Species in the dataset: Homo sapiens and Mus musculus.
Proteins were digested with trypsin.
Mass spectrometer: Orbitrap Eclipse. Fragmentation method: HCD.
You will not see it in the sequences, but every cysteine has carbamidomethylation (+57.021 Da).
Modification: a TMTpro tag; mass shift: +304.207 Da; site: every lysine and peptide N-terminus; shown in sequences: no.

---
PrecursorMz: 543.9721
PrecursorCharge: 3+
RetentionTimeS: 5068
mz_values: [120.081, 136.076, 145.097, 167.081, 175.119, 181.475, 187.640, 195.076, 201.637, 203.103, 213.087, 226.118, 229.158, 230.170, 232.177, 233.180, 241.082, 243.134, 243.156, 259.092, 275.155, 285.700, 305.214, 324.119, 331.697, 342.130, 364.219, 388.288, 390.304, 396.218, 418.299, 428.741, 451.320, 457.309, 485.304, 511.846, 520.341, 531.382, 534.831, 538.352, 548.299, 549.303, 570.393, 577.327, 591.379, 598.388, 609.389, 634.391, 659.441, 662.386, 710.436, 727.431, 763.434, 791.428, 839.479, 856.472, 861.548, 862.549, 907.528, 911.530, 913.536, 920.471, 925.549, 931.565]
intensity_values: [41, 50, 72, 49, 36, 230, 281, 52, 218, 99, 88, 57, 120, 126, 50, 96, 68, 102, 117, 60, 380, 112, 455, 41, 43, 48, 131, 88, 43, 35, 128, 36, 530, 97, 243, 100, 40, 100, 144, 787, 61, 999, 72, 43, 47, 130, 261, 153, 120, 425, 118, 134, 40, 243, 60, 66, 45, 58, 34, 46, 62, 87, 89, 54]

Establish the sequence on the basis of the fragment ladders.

The neutral mass of the precursor (m/z 543.9721, 3+) is 1628.894 Da.

y series, C-terminal end first, starting from the mass of water plus a proton (19.018):
y1 451.320: +432.302 = K(+304.21)
y2 538.352: +87.032 = S
y3 609.389: +71.037 = A
y4 710.436: +101.047 = T
y5 839.479: +129.043 = E
From the last y ion up to MH+: 790.42 = a stretch of undetermined residues

b ladder, starting at 1.007 for a proton, read from the N-terminus:
b2 549.303: +548.296 = a gap, perhaps D + E, or M(+15.99) + P, after taking off the terminal +304.21
b3 662.386: +113.083 = L/I
b4 791.428: +129.042 = E
b5 920.471: +129.043 = E

The steps fix <gap 548.296>LEETASK, where a mass stands for residues that they leave open. I and L are not distinguished.

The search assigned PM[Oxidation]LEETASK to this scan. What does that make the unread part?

- [TMTpro]-PM[Oxidation]: calculated 548.295, observed 548.296
Peptide mass: 1628.894 Da (calculated).

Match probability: 95%
Fragment annotation: 549.303 [b2] | 538.352 [y2] | 451.320 [y1] | 305.214 [intact tag] | 662.386 [b3] | 609.389 [y3] | 791.428 [b4] | 485.304 [b2-CH4SO] | 634.391 [a3] | 727.431 [b4-CH4SO] | 598.388 [b3-CH4SO] | 710.436 [y4] | 243.134 [int LE] | 920.471 [b5] | 241.082 [int EE-H2O] | 856.472 [b5-CH4SO] | 839.479 [y5] | 259.092 [int EE] | 591.379 [y3-H2O] | 520.341 [y2-H2O] | 763.434 [a4]